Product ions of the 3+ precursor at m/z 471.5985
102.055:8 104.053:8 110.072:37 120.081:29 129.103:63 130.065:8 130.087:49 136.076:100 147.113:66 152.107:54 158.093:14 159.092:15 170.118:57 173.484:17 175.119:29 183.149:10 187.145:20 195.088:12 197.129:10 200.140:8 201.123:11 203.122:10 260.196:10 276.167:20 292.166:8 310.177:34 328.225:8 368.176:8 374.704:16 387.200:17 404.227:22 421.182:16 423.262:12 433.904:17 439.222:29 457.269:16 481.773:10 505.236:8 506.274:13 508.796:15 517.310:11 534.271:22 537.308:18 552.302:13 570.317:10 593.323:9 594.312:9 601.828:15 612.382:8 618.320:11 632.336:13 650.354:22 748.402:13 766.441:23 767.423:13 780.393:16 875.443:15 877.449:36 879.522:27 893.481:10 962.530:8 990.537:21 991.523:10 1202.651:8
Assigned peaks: imm(E) at 102.055, imm(H) at 110.072, y1-H2O at 129.103, y1-NH3 at 130.087, imm(Y) at 136.076, y1 at 147.113, a2 at 183.149, y2-H2O at 292.166, y2 at 310.177, int(PEGH) at 421.182, y3 at 423.262, y10³⁺ at 433.904, int(LK[hydroxyisobutyryl]E) at 457.269, a5 at 506.274, y7²⁺ at 508.796, b5 at 534.271, y8²⁺ at 537.308, y4 at 552.302, y9-NH3²⁺ at 593.323, y9²⁺ at 601.828, y10²⁺ at 650.354, int(PEGHLK[hydroxyisobutyryl]) at 748.402, y5 at 766.441, y6 at 879.522, b8 at 990.537, y9 at 1202.651
First choice: LPEGHLK[hydroxyisobutyryl]ELYK
How sure: 0.90
Calculated mass: 1411.7711 Da; Share of listed intensity explained: 52%; Cleavages seen: 10 of 10; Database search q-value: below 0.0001; Taxon: Mus musculus; Measured neutral mass: 1411.774 Da

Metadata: Organism of origin: Mus musculus. The proteins underwent trypsin digestion. Run on Q Exactive Plus, fragmented with HCD.